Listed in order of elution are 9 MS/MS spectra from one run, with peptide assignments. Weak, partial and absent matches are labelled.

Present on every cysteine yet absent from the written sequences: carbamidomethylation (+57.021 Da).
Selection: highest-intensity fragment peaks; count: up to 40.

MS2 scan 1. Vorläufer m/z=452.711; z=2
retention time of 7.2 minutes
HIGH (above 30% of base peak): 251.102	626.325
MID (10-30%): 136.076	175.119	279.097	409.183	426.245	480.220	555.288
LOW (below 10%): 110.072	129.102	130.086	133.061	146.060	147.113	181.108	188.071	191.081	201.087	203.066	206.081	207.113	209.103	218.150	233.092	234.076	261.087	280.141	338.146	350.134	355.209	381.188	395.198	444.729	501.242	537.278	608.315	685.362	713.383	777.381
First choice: DYAEAHAK
Reliability: almost certain
Marked peaks:
mz,ion
110.072,immonium H
129.102,y1-H2O
130.086,y1-NH3
136.076,immonium Y
147.113,y1
181.108,internal AH-CO
201.087,internal AE
209.103,internal AH
218.150,y2
251.102,a2
261.087,b2-H2O
279.097,b2
280.141,internal AHA
338.146,internal EAH
350.134,b3
355.209,y3
395.198,y7 2+
409.183,internal AEAH
426.245,y4
537.278,y5-H2O
555.288,y5
608.315,y6-H2O
626.325,y6

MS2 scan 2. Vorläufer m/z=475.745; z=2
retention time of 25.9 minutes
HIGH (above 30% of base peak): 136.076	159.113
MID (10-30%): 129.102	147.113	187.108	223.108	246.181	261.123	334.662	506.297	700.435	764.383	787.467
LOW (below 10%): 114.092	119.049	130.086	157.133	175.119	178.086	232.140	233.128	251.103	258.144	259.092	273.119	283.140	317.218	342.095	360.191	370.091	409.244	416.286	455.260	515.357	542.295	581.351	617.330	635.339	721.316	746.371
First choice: SVEEPYVK
Reliability: almost certain
Marked peaks:
mz,ion
129.102,y1-H2O
130.086,y1-NH3
136.076,immonium Y
147.113,y1
159.113,a2
187.108,b2
233.128,internal PY-CO
246.181,y2
259.092,internal EE
261.123,internal PY
360.191,internal PYV
409.244,y3
506.297,y4
617.330,y5-H2O
635.339,y5
746.371,y6-H2O
764.383,y6

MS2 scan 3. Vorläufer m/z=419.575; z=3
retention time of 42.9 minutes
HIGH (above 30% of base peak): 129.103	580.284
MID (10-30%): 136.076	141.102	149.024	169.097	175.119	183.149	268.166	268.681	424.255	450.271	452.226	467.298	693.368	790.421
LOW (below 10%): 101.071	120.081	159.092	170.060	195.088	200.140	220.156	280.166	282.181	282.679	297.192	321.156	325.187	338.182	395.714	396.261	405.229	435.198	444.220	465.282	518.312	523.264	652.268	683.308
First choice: AKPAVPLGANYR
Reliability: almost certain
Marked peaks:
mz,ion
136.076,immonium Y
141.102,internal PA-CO
169.097,internal PA
175.119,y1
200.140,b2
268.166,internal PAV
280.166,b3-NH3
282.679,b6 2+
297.192,b3
321.156,y2-NH3
338.182,y2
395.714,y7 2+
396.261,internal KPAV
435.198,y3-NH3
450.271,b5-NH3
452.226,y3
467.298,b5
523.264,y4
580.284,y5
693.368,y6
790.421,y7

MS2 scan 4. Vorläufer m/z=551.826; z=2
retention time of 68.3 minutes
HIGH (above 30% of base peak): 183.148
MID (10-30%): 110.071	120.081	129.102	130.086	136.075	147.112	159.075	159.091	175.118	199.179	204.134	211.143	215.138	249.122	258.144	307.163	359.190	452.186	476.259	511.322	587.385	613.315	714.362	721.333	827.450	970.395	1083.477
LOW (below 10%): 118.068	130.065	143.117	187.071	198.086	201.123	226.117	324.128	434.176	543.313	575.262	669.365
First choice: RGFNVIAVAR
Reliability: about even
Other candidates: RPFAAIVGGSK - less likely
The evidence is split between these peptides.
Marked peaks for the first candidate:
mz,ion
120.081,immonium F
175.118,y1
543.313,parent-NH3 2+

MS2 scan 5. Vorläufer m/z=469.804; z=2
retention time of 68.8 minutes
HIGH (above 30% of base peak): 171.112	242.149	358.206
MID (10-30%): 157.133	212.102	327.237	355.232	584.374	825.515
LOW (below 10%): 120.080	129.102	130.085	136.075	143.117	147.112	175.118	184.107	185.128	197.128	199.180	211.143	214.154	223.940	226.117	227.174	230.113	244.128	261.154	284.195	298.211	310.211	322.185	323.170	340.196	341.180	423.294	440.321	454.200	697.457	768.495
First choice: LGAIIIPNK
Reliability: almost certain
Marked peaks:
mz,ion
129.102,y1-H2O
130.085,y1-NH3
143.117,a2
147.112,y1
157.133,internal AI-CO
171.112,b2
184.107,internal PN-CO
185.128,internal AI
199.180,internal II-CO
211.143,internal IP
212.102,internal PN
214.154,a3
227.174,internal II
242.149,b3
244.128,y2-NH3
261.154,y2
298.211,internal AII
327.237,a4
340.196,y3-H2O
341.180,y3-NH3
355.232,b4
358.206,y3
584.374,y5
697.457,y6
768.495,y7
825.515,y8

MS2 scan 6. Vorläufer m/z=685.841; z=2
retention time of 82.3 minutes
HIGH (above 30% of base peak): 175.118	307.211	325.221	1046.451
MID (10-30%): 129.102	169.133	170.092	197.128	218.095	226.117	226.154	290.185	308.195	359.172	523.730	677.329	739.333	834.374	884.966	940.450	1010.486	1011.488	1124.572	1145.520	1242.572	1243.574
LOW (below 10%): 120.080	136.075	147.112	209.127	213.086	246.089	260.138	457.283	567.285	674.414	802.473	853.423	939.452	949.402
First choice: KPVPDFSFYDR
Reliability: almost certain
Marked peaks:
mz,ion
120.080,immonium F
136.075,immonium Y
169.133,internal PV-CO
175.118,y1
197.128,internal PV
209.127,b2-NH3
213.086,internal PD
226.154,b2
307.211,b3-H2O
308.195,b3-NH3
325.221,b3
523.730,y8 2+
677.329,parent-NH3 2+
834.374,y6
949.402,y7
1046.451,y8
1145.520,y9
1242.572,y10
1243.574,y10 isotope

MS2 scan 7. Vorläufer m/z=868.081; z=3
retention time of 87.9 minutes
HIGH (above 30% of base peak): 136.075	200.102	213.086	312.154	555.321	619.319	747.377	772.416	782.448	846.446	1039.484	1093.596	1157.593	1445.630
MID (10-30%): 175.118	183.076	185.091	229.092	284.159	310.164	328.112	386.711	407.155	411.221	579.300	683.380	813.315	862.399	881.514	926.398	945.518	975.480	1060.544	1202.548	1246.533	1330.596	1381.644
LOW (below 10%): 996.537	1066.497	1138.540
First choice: AQEEM[Oxidation]AHLLYGADPDVVQPM[Oxidation]TVR
Reliability: almost certain
Marked peaks:
mz,ion
136.075,immonium Y
175.118,y1
183.076,b2-NH3
185.091,internal DP-CO
200.102,b2
213.086,internal DP
310.164,y5 2+
312.154,internal PDV
328.112,internal DPD
407.155,internal YGAD
411.221,internal PDVV
555.321,y5-CH4SO
579.300,y10 2+
619.319,y5
683.380,y6-CH4SO
747.377,y6
782.448,y7-CH4SO
813.315,b7
846.446,y7
862.399,parent-NH3 3+
881.514,y8-CH4SO
926.398,b8
945.518,y8
975.480,b9-CH4SO
996.537,y9-CH4SO
1039.484,b9
1060.544,y9
1093.596,y10-CH4SO
1138.540,b10-CH4SO
1157.593,y10
1202.548,b10
1330.596,b12
1445.630,b13

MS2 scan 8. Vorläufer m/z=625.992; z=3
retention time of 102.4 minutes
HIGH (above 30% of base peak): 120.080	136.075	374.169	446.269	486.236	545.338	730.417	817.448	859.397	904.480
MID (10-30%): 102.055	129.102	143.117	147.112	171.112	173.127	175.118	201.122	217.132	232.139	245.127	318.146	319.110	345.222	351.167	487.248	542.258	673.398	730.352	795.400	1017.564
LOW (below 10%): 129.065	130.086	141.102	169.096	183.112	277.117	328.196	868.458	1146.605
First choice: VAM[Oxidation]PAPFEISSGQVTIGR
Reliability: almost certain
Marked peaks:
mz,ion
102.055,immonium E
120.080,immonium F
141.102,internal PA-CO
143.117,a2
169.096,internal PA
171.112,b2
173.127,internal IS-CO
175.118,y1
183.112,internal IS-H2O
201.122,internal IS
217.132,internal PF-CO
232.139,y2
245.127,internal PF
277.117,internal FE
318.146,b3
328.196,y3-NH3
345.222,y3
374.169,internal PFE
446.269,y4
486.236,b5
542.258,internal PAPFE
545.338,y5
673.398,y6
730.352,b7
730.417,y7
795.400,b8-CH4SO
817.448,y8
859.397,b8
904.480,y9
1017.564,y10
1146.605,y11

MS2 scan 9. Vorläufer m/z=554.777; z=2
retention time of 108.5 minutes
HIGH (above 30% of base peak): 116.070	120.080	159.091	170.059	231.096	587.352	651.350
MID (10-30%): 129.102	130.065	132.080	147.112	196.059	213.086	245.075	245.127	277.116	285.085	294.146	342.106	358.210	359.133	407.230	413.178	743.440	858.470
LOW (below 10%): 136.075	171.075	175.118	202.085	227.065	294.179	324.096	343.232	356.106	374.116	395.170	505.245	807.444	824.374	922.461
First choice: WDGVPFLM[Oxidation]K
Reliability: almost certain
Marked peaks:
mz,ion
120.080,immonium F
129.102,y1-H2O
147.112,y1
159.091,immonium W
294.146,y2
343.232,y3-CH4SO
358.210,internal PFL
359.133,b3
407.230,y3
505.245,internal PFLM[Oxidation]
587.352,y5-CH4SO
651.350,y5
743.440,y7-CH4SO
807.444,y7
858.470,y8-CH4SO
922.461,y8

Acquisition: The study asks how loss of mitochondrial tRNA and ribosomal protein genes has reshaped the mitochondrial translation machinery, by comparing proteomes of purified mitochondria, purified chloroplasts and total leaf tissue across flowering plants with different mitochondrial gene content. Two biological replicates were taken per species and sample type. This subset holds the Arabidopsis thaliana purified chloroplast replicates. Experimental condition: organism: Arabidopsis thaliana; strain: Col-0; material: purified chloroplasts from rosette leaves; time: about 9 weeks after sowing; medium: potting mix, short day (10 h light); extract: PreOmics iST lysis, S-trap tryptic digest. The protein sample was treated with trypsin for digestion. The fragmentation method was HCD, and the measurements were made on Q Exactive HF.